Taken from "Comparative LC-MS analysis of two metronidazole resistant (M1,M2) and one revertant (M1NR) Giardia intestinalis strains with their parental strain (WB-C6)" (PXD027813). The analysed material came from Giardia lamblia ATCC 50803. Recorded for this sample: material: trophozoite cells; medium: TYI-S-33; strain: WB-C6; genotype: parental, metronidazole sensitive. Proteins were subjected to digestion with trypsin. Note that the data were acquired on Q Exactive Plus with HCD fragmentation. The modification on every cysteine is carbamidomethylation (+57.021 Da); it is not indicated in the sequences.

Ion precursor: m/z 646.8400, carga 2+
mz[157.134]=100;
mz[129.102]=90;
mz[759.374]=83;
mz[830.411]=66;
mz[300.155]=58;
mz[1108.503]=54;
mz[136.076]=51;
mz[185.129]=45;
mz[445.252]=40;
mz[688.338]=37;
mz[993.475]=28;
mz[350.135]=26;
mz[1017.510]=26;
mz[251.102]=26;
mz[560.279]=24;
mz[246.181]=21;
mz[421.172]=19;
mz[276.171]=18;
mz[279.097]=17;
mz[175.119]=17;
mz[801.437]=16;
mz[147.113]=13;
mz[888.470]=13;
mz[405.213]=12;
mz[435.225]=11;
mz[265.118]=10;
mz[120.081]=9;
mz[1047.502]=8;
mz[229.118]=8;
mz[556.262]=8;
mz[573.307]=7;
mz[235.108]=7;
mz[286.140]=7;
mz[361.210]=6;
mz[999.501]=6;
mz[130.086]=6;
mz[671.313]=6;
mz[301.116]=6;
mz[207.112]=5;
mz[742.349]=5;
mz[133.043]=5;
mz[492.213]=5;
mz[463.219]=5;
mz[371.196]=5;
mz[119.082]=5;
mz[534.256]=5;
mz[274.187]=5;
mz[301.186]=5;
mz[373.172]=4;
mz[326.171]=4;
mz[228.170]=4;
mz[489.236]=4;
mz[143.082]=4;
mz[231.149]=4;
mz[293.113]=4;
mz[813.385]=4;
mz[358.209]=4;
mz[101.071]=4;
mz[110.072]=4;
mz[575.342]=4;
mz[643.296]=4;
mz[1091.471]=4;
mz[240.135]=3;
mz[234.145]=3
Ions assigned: 147.113 is y1 | 246.181 is y2 | 361.210 is y3 | 575.342 is y5 | 801.437 is y7 | 888.470 is y8 | 1017.510 is y9 | 573.307 is y10²⁺ | 276.171 is b2 | 405.213 is b3 | 1047.502 is b9 | 129.102 is y1-H2O | 130.086 is y1-NH3 | 228.170 is y2-H2O | 999.501 is y9-H2O | 120.081 is immonium F
Proposed peptides:
  FKESPETIDVK (prob. 90%)
Molecular formula: C58H93N13O20
Precursor mass error: -0.4 ppm
Intensity explained: 23%
Backbone bonds with an ion: 8 of 10
From protein: peptidylprolyl isomerase (GL50803_003643, A8BAF3)
Protein's organism: Giardia intestinalis